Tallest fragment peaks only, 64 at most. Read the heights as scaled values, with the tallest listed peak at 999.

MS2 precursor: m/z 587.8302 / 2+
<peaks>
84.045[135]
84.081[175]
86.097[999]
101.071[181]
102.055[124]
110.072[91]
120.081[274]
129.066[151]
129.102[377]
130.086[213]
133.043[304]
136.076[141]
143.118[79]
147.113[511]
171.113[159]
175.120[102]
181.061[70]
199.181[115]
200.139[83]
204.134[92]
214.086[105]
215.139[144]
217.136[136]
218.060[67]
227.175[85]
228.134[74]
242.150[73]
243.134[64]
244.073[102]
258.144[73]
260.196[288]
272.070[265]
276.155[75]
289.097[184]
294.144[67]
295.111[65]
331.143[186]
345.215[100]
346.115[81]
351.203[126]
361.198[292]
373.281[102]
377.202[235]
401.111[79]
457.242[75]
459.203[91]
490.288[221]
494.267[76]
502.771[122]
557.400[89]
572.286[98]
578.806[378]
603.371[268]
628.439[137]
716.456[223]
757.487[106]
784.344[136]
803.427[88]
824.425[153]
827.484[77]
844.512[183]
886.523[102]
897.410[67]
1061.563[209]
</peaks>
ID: LGC(+57.02)QIILTEK
Certainty: almost certain
Runners-up: n/a
Mods: carbamidomethylation on C3 | Explained intensity: 53% | From protein: 2Fe-2S ferredoxin-type domain-containing protein (PSYICH_LOCUS7604, A0A9P0GDK6) | Protein's organism: Psylliodes chrysocephalus | Measured neutral mass: 1173.646 Da | Order not fixed by the main ion series: none
Peak labels:
<peaks>
84.045[135] immonium E-H2O
84.081[175] immonium K-NH3
86.097[999] immonium L/I
101.071[181] immonium Q
102.055[124] immonium E
110.072[91] none
120.081[274] none
129.066[151] none
129.102[377] y1-H2O
130.086[213] y1-NH3
133.043[304] immonium C(cam)
136.076[141] none
143.118[79] a2
147.113[511] y1
171.113[159] b2
175.120[102] none
181.061[70] none
199.181[115] none
200.139[83] none
204.134[92] none
214.086[105] none
215.139[144] none
217.136[136] none
218.060[67] none
227.175[85] none
228.134[74] none
242.150[73] none
243.134[64] none
244.073[102] none
258.144[73] y2-H2O
260.196[288] none
272.070[265] none
276.155[75] y2
289.097[184] none
294.144[67] none
295.111[65] none
331.143[186] b3
345.215[100] none
346.115[81] internal GC(+57.02)Q
351.203[126] none
361.198[292] none
373.281[102] none
377.202[235] y3
401.111[79] none
457.242[75] none
459.203[91] b4
490.288[221] y4
494.267[76] y8-NH3(2+)
502.771[122] y8(2+)
557.400[89] none
572.286[98] b5
578.806[378] none
603.371[268] y5
628.439[137] none
716.456[223] y6
757.487[106] none
784.344[136] none
803.427[88] none
824.425[153] none
827.484[77] y7-NH3
844.512[183] y7
886.523[102] none
897.410[67] none
1061.563[209] y9
</peaks>

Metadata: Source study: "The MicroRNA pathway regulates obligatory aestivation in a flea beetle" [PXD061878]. Organism(s): Psylliodes chrysocephalus. The protease used was trypsin. Fragmentation: HCD; instrument: Q Exactive.